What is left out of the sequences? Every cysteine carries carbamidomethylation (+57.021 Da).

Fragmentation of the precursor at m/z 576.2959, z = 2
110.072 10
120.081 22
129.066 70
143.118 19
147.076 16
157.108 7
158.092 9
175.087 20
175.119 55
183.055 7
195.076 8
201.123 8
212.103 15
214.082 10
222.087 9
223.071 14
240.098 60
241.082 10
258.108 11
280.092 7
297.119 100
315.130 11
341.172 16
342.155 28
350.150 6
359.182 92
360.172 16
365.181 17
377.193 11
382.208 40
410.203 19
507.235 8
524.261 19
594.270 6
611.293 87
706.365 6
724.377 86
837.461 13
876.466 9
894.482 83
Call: EQGLLSFW[Oxidation]R 90%
Modified residues: oxidation on W8 | Calculated mass: 1150.5771 Da | Precursor error: +0.1 ppm | Explained intensity: 70% | Neutral mass: 1150.577 Da | Order taken from the database: E1-Q2
Peak identities: imm F at 120.081, y1-H2O at 157.108, y1-NH3 at 158.092, y1 at 175.119, int. LS at 201.123, b2-H2O at 240.098, b2-NH3 at 241.082, b2 at 258.108, b3-H2O at 297.119, b3 at 315.130, int. FW[Oxidation] at 350.150, y2-H2O at 359.182, y2 at 377.193, b4-H2O at 410.203, y3-NH3 at 507.235, y3 at 524.261, y4-NH3 at 594.270, y4 at 611.293, y5-H2O at 706.365, y5 at 724.377, y6 at 837.461, y7-H2O at 876.466, y7 at 894.482

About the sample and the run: The study's record names Spodoptera frugiperda and Trichoplusia ni. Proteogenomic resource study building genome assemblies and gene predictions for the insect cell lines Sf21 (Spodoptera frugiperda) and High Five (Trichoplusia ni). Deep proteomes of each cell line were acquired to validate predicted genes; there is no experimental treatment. Recorded for this sample: strain: Sf21; material: cells; extract: tryptic peptides, high pH reversed-phase prefractionated; method: MaxQuant Andromeda peak list, HCD FTMS. Digestion protease: trypsin. Where isotope peaks gave a fragment's charge, it was converted to its singly charged m/z.